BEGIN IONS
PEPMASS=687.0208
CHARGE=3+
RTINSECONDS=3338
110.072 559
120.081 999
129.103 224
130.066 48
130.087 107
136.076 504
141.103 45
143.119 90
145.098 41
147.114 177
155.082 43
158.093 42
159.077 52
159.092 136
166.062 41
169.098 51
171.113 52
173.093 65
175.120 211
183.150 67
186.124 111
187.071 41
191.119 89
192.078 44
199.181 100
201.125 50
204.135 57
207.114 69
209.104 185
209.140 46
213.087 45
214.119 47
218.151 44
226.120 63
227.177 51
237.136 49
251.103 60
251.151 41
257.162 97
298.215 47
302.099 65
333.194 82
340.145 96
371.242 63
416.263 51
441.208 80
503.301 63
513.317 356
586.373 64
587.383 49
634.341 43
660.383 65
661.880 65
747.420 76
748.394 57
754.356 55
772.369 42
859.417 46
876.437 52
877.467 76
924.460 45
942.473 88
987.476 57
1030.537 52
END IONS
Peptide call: TTHTPSFLGLQQNMGLWK (0.50); TTHTPSFLGLQQNMGIWK (0.50)
These differ only by I and L, which have the same mass.
Annotation (top candidate): y1 147.114; y2 333.194; y4 503.301; y5 634.341; y7 876.437; b4 441.208; b7 772.369; b9 942.473; y1-H2O 129.103; y1-NH3 130.087; y7-NH3 859.417; y8-NH3 987.476; b7-H2O 754.356; b9-H2O 924.460; internal LG-CO 143.119; internal LG 171.113; immonium H 110.072; immonium F 120.081; immonium W 159.092

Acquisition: Digestion protease: trypsin. Fragmented by HCD.